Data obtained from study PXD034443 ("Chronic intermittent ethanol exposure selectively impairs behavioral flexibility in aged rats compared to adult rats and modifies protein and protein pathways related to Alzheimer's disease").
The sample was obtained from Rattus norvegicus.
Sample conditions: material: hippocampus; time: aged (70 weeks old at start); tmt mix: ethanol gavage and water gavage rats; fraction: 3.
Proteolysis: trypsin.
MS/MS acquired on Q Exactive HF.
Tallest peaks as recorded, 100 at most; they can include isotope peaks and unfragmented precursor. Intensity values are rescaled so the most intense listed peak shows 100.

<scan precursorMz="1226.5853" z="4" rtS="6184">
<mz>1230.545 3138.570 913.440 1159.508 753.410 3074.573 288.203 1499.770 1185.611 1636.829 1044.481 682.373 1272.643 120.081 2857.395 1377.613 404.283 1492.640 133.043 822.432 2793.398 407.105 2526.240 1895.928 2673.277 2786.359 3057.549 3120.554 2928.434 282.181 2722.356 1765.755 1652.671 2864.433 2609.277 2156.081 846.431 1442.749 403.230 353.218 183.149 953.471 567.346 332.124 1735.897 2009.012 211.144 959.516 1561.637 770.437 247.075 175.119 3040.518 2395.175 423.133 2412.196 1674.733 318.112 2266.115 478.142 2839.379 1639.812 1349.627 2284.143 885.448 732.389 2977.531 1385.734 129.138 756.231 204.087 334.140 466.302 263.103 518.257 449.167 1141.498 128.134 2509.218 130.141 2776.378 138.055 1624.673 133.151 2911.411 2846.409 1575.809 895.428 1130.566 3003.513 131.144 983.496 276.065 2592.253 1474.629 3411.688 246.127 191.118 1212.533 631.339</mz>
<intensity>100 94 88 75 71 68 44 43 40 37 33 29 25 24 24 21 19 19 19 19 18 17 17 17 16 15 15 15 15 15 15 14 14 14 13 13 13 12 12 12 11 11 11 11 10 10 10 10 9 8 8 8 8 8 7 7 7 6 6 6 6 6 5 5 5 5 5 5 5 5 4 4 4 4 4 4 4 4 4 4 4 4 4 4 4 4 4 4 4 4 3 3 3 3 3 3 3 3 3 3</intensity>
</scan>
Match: [TMTpro]-VYDAC[Carbamidomethyl]MDAFDC[Carbamidomethyl]LPLAALM[Oxidation]NQQFLC[Carbamidomethyl]VHGGLSPEINTLDDIR (99%)
Formula: C206[13C]7H333N53[15N]2O67S5
Calculated mass: 4902.3120 Da
Precursor mass error: +0.0 ppm
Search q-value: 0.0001
Source protein: Protein phosphatase 3 catalytic subunit alpha (Ppp3ca, P63329)
Taxon: Rattus norvegicus
Precursor neutral mass: 4902.312 Da
Matched peaks: 1230.545 is b8, 3138.570 is y28, 913.440 is b5, 1159.508 is b7, 753.410 is b4, 3074.573 is y28-CH4SO, 288.203 is y2, 1499.770 is y14, 1185.611 is y10, 1636.829 is y15, 1044.481 is b6, 682.373 is b3, 1272.643 is y11, 120.081 is Imm-F, 2857.395 is y25, 1377.613 is b9, 404.283 is b1, 1492.640 is b10, 133.043 is Imm-C(cam), 2793.398 is y25-CH4SO, 407.105 is int C[Carbamidomethyl]MD, 2526.240 is y22, 1895.928 is y17, 2673.277 is y23, 2786.359 is y24, 3120.554 is y28-H2O, 2928.434 is y26, 282.181 is int PLA, 2722.356 is y24-CH4SO, 1765.755 is b12, 1652.671 is b11, 2864.433 is y26-CH4SO, 2609.277 is y23-CH4SO, 2156.081 is y19, 846.431 is y7, 1442.749 is y13, 403.230 is y3, 353.218 is int PLAA, 183.149 is int LP-CO, 567.346 is b2, 1735.897 is y16, 2009.012 is y18, 211.144 is int LP, 959.516 is y8, 247.075 is int MD, 175.119 is y1, 2395.175 is y21-NH3, 423.133 is int FDC[Carbamidomethyl], 2412.196 is y21, 318.112 is int MDA, 2266.115 is y20-H2O, 478.142 is int DAC[Carbamidomethyl]M, 2839.379 is y25-H2O, 1349.627 is a9, 2284.143 is y20, 885.448 is a5, 732.389 is y6, 2977.531 is y27-CH4SO, 1385.734 is y12, 129.138 is tag reporter, 334.140 is int DAF, 466.302 is int PLAAL, 263.103 is int FD, 518.257 is y4, 449.167 is int DAFD, 1141.498 is b7-H2O, 128.134 is tag reporter, 2509.218 is y22-NH3, 130.141 is tag reporter, 1624.673 is a11, 133.151 is tag reporter, 2911.411 is y26-NH3, 895.428 is b5-H2O, 131.144 is tag reporter, 276.065 is int DC[Carbamidomethyl], 1474.629 is b10-H2O, 3411.688 is y30, 1212.533 is b8-H2O, 631.339 is y5